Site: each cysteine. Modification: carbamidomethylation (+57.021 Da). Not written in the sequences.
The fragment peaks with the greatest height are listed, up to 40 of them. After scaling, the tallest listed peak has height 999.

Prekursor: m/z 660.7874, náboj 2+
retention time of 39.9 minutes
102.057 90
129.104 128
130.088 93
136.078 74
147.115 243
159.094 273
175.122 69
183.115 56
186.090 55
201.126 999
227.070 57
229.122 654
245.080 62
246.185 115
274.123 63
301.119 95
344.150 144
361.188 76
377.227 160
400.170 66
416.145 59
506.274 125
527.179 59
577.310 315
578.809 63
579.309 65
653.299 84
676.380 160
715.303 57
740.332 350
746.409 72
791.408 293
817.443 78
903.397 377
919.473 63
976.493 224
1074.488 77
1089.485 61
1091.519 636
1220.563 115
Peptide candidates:
  SGSWYSYEGER (0.99)
Modified residues: none
Bonds covered: 6 of 10
Source protein: Protein RecA (recA, A0A1D2LR48)
Position in protein: 285-295
Precursor neutral mass: 1319.560 Da
Order taken from the database: S1-S3, Y7-E8, G9-E10
Peak assignments: imm. E at 102.057, imm. Y at 136.078, imm. W at 159.094, y1 at 175.122, y3 at 361.188, b4-H2O at 400.170, y5 at 653.299, y6 at 740.332, y7 at 903.397, y8 at 1089.485
Another precursor seems to contribute: VEDGQDVAEMVK [z=2] - y1 at 147.115, b2 at 229.122, y2 at 246.185, b3 at 344.150, y3 at 377.227, y4 at 506.274, y5 at 577.310, y6 at 676.380, y7 at 791.408, y8 at 919.473, y9 at 976.493, y10 at 1091.519, y11 at 1220.563

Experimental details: The sample: material: bacterial cells; medium: meat simulation medium; time: exponential growth phase. Proteins were digested with trypsin. Spectra from Q Exactive HF-X, fragmentation method HCD.